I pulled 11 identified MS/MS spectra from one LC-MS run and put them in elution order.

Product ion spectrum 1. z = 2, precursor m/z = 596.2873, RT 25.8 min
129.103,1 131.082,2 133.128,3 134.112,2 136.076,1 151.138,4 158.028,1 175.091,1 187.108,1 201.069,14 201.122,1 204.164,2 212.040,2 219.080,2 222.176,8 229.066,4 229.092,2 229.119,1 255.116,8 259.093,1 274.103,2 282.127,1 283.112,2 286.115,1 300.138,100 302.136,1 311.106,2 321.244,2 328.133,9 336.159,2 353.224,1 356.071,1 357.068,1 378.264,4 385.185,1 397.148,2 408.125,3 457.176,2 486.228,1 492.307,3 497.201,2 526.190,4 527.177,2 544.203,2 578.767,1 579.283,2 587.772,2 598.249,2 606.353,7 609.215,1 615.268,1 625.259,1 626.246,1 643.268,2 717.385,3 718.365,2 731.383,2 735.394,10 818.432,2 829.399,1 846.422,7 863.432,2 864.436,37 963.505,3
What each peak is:
300.14 a2
864.44 y8
201.07 a1
735.39 y7
328.13 b2
222.18 y2
606.35 y6
846.42 y8-H2O
151.14 y1
378.26 y4
133.13 y1-H2O
492.31 y5
963.51 y9
717.39 y7-H2O
134.11 y1-NH3
457.18 b3
718.37 y7-NH3
204.16 y2-H2O
321.24 y3
587.77 precursor-NH3(2+)
229.09 internal-NN
286.12 internal-NNG
259.09 internal-EE
229.12 internal-VE
385.19 internal-NNGV
201.12 internal-VE-CO
Proposed peptides:
#1 C[+125.0477]VEENNGVAK[+4.0251] (90%)

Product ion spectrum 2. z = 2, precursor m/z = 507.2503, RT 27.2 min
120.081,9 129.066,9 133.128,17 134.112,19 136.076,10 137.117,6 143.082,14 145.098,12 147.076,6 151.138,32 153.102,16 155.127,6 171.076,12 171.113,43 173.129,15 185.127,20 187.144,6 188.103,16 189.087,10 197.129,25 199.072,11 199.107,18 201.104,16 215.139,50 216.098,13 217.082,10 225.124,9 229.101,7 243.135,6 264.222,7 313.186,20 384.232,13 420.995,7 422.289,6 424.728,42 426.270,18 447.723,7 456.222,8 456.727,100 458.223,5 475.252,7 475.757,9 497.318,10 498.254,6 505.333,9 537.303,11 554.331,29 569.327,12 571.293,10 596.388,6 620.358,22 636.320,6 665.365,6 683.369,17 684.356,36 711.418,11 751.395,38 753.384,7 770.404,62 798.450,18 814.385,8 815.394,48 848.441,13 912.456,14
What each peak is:
456.73 y8(2+)
815.39 y7
171.11 a2
424.73 y8-CH4SO(2+)
751.40 y7-CH4SO
684.36 y6
151.14 y1
620.36 y6-CH4SO
134.11 y1-NH3
199.11 b2
133.13 y1-H2O
912.46 y8
569.33 y5
475.25 precursor-CH4SO(2+)
447.72 y8-H2O(2+)
264.22 y2
422.29 y4
Proposed peptides:
#1 TPMDM(ox)GTIK(+4) (99%)

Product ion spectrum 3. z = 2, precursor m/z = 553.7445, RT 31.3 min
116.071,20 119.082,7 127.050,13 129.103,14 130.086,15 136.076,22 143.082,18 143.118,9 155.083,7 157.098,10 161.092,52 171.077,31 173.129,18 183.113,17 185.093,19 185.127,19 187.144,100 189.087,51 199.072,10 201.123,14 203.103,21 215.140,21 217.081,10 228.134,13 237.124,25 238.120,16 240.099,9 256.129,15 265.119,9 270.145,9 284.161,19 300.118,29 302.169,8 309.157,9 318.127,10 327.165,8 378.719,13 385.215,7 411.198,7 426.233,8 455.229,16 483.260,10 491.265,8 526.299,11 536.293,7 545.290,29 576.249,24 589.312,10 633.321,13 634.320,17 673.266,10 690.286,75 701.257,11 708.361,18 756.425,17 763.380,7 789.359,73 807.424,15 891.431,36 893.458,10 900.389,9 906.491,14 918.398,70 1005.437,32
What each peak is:
690.29 y4
789.36 y5
918.40 y6
161.09 a2
189.09 b2
1005.44 y7
171.08 b2-H2O
300.12 b3-H2O
576.25 y3
136.08 immonium Y
185.13 y1
673.27 y4-NH3
318.13 b3
900.39 y6-H2O
Proposed peptides:
#1 TSEVNC[+125.0477]YR[+10.0083] (90%)

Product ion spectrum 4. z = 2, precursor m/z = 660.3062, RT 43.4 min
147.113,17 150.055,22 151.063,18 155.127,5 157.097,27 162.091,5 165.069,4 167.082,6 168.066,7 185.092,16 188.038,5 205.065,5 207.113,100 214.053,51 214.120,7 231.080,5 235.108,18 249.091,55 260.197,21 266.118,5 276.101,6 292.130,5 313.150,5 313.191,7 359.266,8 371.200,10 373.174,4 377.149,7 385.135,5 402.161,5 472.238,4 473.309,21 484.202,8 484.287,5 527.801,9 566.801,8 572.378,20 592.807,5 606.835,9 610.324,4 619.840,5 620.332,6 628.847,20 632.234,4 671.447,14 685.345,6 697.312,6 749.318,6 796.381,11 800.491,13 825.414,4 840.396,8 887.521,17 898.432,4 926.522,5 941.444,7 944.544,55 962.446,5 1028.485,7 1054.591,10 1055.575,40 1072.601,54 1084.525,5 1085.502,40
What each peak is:
207.11 a2
1085.50 y9
235.11 b2
371.20 y3
840.40 y6
941.44 y7
1028.49 y8
484.29 y4
155.13 y1
292.13 b3
Proposed peptides:
#1 SFGSTC[+125.0477]QLSEK[+8.0142] (85%)

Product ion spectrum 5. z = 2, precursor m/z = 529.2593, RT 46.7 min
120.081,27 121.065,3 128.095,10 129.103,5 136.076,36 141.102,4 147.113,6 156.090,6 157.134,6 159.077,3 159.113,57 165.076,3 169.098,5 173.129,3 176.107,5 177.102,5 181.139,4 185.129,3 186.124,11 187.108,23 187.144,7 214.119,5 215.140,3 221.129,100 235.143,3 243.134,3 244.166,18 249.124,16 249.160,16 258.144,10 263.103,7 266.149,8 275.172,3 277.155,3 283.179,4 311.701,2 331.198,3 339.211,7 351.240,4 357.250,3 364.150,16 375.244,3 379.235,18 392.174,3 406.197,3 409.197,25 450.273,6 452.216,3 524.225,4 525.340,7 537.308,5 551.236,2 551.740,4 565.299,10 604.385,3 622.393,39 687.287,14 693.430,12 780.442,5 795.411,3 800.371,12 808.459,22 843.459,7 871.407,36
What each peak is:
159.11 a2
871.41 y6
136.08 immonium Y
409.20 y2
187.11 b2
687.29 y4
800.37 y5
258.14 b3
169.10 b2-H2O
181.14 y1
524.23 y3
392.17 y2-NH3
Proposed peptides:
#1 SVALYDC[+125.0477]R[+6.0201] (90%)

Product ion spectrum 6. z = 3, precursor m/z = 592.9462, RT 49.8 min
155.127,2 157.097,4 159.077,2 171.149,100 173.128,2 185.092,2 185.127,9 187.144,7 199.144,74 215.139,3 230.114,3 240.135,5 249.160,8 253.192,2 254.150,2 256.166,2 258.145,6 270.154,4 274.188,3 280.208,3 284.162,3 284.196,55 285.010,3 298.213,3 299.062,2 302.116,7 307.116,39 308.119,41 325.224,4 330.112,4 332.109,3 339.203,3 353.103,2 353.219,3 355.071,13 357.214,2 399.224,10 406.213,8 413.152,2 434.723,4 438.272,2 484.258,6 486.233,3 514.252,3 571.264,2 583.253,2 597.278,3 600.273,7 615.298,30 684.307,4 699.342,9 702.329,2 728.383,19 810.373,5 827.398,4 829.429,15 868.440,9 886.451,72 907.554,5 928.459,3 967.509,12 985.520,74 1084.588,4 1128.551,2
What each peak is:
699.34 y6
600.27 y5
302.12 a2
810.37 y7-NH3
827.40 y7
684.31 b6-H2O
330.11 b2
270.15 y2
928.46 y8
486.23 y4
583.25 y5-NH3
413.15 b3-H2O
1128.55 y10-H2O
155.13 y1
Proposed peptides:
#1 TC[+125.0477]TTVAFTQVNSEDK[+8.0142] (90%)

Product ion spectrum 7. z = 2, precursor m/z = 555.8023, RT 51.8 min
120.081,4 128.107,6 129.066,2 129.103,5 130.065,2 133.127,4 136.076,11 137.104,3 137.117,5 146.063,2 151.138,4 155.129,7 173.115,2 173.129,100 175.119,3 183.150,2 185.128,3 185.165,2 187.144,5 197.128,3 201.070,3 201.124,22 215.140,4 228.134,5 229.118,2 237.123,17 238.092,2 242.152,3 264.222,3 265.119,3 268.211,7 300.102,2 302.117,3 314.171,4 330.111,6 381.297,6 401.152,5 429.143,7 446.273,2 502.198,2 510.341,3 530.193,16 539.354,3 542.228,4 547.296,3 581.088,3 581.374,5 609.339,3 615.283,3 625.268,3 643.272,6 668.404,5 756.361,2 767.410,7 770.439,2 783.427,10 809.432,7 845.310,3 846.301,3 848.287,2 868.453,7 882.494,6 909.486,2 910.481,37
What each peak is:
173.13 a2
910.48 y7
201.12 b2
530.19 internal-TC[+125.0477]AE
155.13 y1
429.14 internal-C[+125.0477]AE
809.43 y6
268.21 y2
381.30 y3
330.11 internal-TC[+125.0477]
581.37 y5
137.12 y1-H2O
401.15 internal-TC[+125.0477]A
314.17 internal-AEI
542.23 internal-C[+125.0477]AEI
302.12 internal-TC[+125.0477]-CO
510.34 y4
547.30 precursor-NH3(2+)
300.10 internal-C[+125.0477]A
Proposed peptides:
#1 TVTC[+125.0477]AEILK[+8.0142] (90%)

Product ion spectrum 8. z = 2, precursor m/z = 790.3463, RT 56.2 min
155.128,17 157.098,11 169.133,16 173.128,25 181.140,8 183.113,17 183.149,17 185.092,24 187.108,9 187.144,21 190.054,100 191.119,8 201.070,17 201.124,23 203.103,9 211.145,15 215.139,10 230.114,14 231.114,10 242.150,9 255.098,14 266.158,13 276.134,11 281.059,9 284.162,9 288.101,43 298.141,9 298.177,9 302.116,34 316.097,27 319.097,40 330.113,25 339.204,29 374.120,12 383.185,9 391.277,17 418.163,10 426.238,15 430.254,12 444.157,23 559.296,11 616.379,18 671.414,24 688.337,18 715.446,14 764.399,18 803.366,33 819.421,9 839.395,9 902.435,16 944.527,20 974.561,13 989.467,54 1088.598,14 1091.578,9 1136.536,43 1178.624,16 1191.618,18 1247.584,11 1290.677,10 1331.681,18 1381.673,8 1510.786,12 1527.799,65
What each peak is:
989.47 y8
288.10 a2
1136.54 y9
803.37 y6
316.10 b2
444.16 b3
688.34 y5
155.13 y1
902.44 y7
266.16 y2-NH3
430.25 y3
374.12 internal-DEE
559.30 y4
Proposed peptides:
#1 SC[+125.0477]QFSVDEEFQK[+8.0142] (90%)

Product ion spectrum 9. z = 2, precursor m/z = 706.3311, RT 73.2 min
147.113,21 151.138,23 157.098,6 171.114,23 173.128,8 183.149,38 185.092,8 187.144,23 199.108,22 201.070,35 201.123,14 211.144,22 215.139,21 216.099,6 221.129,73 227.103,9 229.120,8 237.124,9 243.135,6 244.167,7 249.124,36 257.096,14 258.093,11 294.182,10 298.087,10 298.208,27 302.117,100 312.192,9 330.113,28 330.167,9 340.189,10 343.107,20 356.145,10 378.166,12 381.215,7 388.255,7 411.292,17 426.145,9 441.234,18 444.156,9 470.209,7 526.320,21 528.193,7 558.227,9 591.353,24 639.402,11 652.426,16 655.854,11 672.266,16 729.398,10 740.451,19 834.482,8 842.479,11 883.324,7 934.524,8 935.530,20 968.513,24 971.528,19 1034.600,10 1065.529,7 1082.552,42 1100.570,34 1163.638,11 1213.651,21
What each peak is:
302.12 a2
1082.55 y8
330.11 b2
298.21 y2
968.51 y7
151.14 y1
526.32 y4
740.45 y6
411.29 y3
639.40 y5
444.16 b3
330.17 internal-TLD
558.23 internal-C[+125.0477]TLD
426.15 b3-H2O
1065.53 y8-NH3
Proposed peptides:
#1 TC[+125.0477]NC[+125.0477]TLDIFK[+4.0251] (90%)

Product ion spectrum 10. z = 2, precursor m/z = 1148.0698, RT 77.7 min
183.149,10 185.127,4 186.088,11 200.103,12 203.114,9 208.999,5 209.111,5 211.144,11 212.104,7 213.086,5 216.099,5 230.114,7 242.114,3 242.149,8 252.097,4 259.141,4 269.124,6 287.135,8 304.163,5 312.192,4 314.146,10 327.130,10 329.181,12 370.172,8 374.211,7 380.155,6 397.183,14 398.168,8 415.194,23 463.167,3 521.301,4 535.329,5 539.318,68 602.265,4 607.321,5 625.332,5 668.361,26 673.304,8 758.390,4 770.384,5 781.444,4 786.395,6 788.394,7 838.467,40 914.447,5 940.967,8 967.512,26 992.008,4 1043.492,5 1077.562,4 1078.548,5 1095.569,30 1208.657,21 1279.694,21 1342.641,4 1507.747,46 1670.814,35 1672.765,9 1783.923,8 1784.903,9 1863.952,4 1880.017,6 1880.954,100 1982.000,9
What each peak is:
1880.95 y16
539.32 y5
1507.75 y13
838.47 y8
1670.81 y14
1095.57 y10
967.51 y9
668.36 y6
415.19 b5
1208.66 y11
1279.69 y12
397.18 b5-H2O
200.10 internal-AQ
329.18 y3
211.14 internal-PL
186.09 b3
314.15 b4
183.15 internal-PL-CO
1982.00 y17
398.17 b5-NH3
242.15 y2
673.30 internal-PLYC[+125.0477]A
230.11 internal-QT
788.39 b8
212.10 internal-QT-H2O
770.38 b8-H2O
1078.55 y10-NH3
607.32 b7-H2O
625.33 b7
185.13 y1
312.19 internal-TPL
781.44 y7
1077.56 y10-H2O
602.27 internal-PLYC[+125.0477]
463.17 internal-YC[+125.0477]A
Proposed peptides:
#1 GGAQTPLYC[+125.0477]ALQEGIEPLSGR[+10.0083] (90%)

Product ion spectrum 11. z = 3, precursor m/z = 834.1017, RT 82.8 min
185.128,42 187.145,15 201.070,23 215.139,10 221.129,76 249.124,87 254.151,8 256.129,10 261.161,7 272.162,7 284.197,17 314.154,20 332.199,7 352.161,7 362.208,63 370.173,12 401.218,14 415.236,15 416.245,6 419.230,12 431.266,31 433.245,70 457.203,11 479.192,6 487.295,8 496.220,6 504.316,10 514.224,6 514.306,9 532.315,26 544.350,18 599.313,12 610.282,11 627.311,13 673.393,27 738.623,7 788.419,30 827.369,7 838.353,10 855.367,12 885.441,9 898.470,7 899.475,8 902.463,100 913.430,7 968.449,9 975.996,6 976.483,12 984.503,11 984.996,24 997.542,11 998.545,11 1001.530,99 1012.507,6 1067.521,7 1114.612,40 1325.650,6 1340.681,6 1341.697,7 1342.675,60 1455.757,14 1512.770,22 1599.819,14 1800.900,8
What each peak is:
902.46 y7
1001.53 y8
249.12 b2
221.13 a2
433.25 b4
362.21 b3
1342.68 y10
185.13 y1
1114.61 y9
431.27 y3
788.42 y6
673.39 y5
532.32 b5
985.00 y17(2+)
1512.77 y12
544.35 y4
284.20 y2
415.24 b4-H2O
1455.76 y11
1599.82 y13
976.48 y17-NH3(2+)
370.17 internal-PASN
984.50 y8-NH3
457.20 internal-PASNS
256.13 internal-PAS
514.31 b5-H2O
885.44 y7-NH3
1800.90 y15
332.20 internal-FIA
261.16 internal-FI
514.22 internal-PASNSG
1325.65 y10-NH3
976.00 y17-H2O(2+)
Proposed peptides:
#1 TFIAVPASNSGLC[+125.0477]IVNDELFVR[+10.0083] (90%)

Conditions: Sample origin: Homo sapiens. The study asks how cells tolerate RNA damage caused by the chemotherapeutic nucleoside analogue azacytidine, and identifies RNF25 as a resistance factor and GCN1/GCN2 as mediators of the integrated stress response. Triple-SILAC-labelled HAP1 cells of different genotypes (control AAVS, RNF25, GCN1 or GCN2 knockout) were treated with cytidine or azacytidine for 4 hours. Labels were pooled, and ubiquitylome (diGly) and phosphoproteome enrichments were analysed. Sample conditions: strain: HAP1; material: cells; dose: 5 µM; time: 4 hours; extract: diGly (ubiquitin remnant) peptide enrichment. The peptides result from digestion with trypsin. Data were collected with HCD fragmentation on Q Exactive Plus.